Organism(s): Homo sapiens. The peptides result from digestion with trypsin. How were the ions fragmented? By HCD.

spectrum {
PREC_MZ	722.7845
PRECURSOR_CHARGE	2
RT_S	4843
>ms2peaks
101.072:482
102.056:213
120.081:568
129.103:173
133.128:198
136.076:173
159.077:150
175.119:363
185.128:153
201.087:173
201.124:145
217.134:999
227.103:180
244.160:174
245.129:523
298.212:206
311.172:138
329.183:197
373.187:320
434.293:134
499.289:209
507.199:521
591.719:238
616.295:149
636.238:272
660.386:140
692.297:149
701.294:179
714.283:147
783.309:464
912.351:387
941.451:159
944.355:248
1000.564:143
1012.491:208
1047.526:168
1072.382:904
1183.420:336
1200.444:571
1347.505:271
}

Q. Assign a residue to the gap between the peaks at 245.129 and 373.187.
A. The match is glutamine (Q): gap 128.058, residue mass 128.059.

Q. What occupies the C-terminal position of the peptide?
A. R, that is, arginine.

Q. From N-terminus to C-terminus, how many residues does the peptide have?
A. Residue count: 11.

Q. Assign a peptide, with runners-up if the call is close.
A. PFQC[+57.0215]EFEGC[+57.0215]DR
Conf.: firm

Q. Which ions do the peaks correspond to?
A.
101.072  immonium Q
102.056  immonium E
120.081  immonium F
175.119  y1
217.134  a2
245.129  b2
373.187  b3
507.199  y4
591.719  y9-H2O 2+
636.238  y5
783.309  y6
912.351  y7
1072.382  y8
1183.420  y9-NH3
1200.444  y9
1347.505  y10

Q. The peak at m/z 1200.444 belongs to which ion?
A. The annotation at m/z 1200.444 is y9, which stands for the last 9 residues (QCEFEGCDR), charge 1+.

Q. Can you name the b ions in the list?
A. b2 and b3.

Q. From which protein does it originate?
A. Zinc finger protein ZIC 2 (ZIC2, O95409), residues 362 to 372.